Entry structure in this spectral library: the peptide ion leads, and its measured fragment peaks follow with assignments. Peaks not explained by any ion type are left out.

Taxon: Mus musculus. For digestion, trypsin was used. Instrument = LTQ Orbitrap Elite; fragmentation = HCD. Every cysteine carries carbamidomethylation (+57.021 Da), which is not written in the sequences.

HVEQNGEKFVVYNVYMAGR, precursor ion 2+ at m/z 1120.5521
- 175.119[52] <y(1)>
- 209.140[100] <a(2)>
- 237.134[95] <b(2)>
- 303.181[22] <y(3)>
- 348.165[66] <b(3)-H2O>
- 366.177[35] <b(3)>
- 434.222[21] <y(4)>
- 494.236[34] <b(4)>
- 597.287[63] <y(5)>
- 608.286[36] <b(5)>
- 788.402[24] <y(13)++>
- 794.353[29] <b(7)>
- 922.438[25] <b(8)>
- 993.987[24] <y(17)-NH3++>
- 1002.492[80] <y(17)++>
- 1051.492[33] <b(9)-H2O>
- 1052.022[40] <y(18)++>
- 1072.535[76] <y(9)>
- 1111.551[61] <p-H2O++>
- 1112.034[69] <p-NH3++>
- 1168.554[31] <b(10)>
- 1171.596[53] <y(10)>
- 1318.668[68] <y(11)>
- 1446.759[51] <y(12)>
- 1632.816[33] <y(14)>
Est. probability: 0.99

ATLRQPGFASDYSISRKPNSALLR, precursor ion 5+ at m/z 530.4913
- 120.081[49] <imm. F>
- 136.076[40] <imm. Y>
- 145.097[21] <a(2)>
- 155.081[7] <b(2)-H2O>
- 173.092[16] <b(2)>
- 175.119[14] <y(1)>
- 187.144[13] <internal TL-CO>
- 191.118[10] <internal FA-CO>
- 215.139[7] <internal TL>
- 219.113[6] <internal FA>
- 251.103[7] <internal YS>
- 256.093[5] <internal ASD-H2O>
- 274.104[7] <internal ASD>
- 362.709[10] <b(7)++>
- 385.727[8] <y(7)++>
- 398.252[7] <internal LRQ>
- 436.242[6] <b(8)++>
- 442.278[12] <b(4)>
- 447.938[7] <y(12)+++>
- 499.299[7] <internal TLRQ>
- 502.292[32] <y(13)+++>
- 540.634[10] <y(14)+++>
- 540.969[15] <y(14)+++ isotope>
- 552.327[14] <b(5)-H2O>
- 559.356[5] <y(5)>
- 562.831[6] <y(10)-NH3++>
- 569.645[49] <y(15)+++>
- 571.344[41] <y(10)++>
- 593.324[40] <y(16)+++>
- 627.887[35] <y(11)++>
- 642.349[15] <y(17)+++>
- 661.348[13] <y(18)+++>
- 662.891[10] <y(12)-NH3++>
- 671.403[100] <y(12)++>
- 693.705[8] <y(19)+++>
- 724.409[23] <b(7)>
- 744.420[9] <y(13)-NH3++>
- 752.934[58] <y(13)++>
- 770.447[18] <y(7)>
- 810.447[41] <y(14)++>
- 844.960[5] <y(15)-H2O++>
- 845.457[10] <y(15)-NH3++>
- 853.964[60] <y(15)++>
- 871.478[6] <b(8)>
- 889.482[33] <y(16)++>
- 991.527[5] <y(18)++>
Est. probability: 0.99

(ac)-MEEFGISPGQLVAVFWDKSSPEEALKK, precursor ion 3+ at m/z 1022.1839
- 120.080[42] <imm. F>
- 129.102[51] <y(1)-H2O>
- 146.063[17] <a(1)>
- 147.113[16] <y(1)>
- 159.092[15] <imm. W>
- 174.058[41] <b(1)>
- 283.141[20] <internal PGQ>
- 303.101[57] <b(2)>
- 405.211[10] <internal FGIS>
- 432.144[98] <b(3)>
- 579.212[38] <b(4)>
- 636.233[58] <b(5)>
- 814.470[15] <y(7)>
- 823.440[14] <y(14)-H2O++>
- 901.489[14] <y(8)>
- 921.478[15] <y(25)+++>
- 1106.086[20] <y(20)-H2O++>
- 1115.092[92] <y(20)++>
- 1158.606[100] <y(21)++>
- 1243.655[48] <y(23)++>
- 1417.725[20] <y(12)>
- 1564.793[34] <y(13)>
- 1734.888[17] <y(15)>
Est. probability: 0.99